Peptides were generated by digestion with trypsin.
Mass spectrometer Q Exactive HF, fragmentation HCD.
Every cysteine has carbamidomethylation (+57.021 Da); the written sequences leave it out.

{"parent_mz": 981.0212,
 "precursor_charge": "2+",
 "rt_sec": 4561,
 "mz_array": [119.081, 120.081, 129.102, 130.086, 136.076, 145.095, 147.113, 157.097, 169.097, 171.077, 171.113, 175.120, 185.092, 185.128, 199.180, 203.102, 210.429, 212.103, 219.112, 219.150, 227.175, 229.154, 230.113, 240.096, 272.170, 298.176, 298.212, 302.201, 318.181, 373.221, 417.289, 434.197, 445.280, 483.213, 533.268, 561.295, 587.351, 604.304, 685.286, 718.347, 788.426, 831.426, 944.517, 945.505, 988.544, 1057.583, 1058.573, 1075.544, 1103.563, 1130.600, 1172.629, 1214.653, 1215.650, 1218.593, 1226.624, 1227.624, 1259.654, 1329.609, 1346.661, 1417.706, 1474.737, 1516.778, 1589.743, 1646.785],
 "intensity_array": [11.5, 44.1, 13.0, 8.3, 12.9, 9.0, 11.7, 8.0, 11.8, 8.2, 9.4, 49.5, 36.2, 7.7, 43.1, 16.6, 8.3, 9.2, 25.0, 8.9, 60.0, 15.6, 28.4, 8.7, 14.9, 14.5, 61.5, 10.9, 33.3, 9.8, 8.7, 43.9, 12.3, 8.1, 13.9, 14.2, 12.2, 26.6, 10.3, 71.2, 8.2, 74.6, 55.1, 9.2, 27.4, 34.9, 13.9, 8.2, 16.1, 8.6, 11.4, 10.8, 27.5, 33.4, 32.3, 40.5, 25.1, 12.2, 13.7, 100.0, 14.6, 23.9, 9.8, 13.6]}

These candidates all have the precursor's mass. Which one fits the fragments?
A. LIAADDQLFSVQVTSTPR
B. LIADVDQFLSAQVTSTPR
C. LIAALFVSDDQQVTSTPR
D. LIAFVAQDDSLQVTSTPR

(D)
Compare the matched b and y ions: 7 for A, 7 for B, 7 for C and 14 for D.

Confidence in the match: 99%
Labelled peaks: 175.120 is y1, 272.170 is y2, 373.221 is y3, 561.295 is y5, 788.426 is y7, 988.544 is y9, 1103.563 is y10, 1218.593 is y11, 1346.661 is y12, 1417.706 is y13, 1516.778 is y14, 227.175 is b2, 298.212 is b3, 445.280 is b4, 1329.609 is y12-NH3, 1646.785 is y15-NH3, 199.180 is a2, 417.289 is a4, 318.181 is int. AFV, 120.081 is F immonium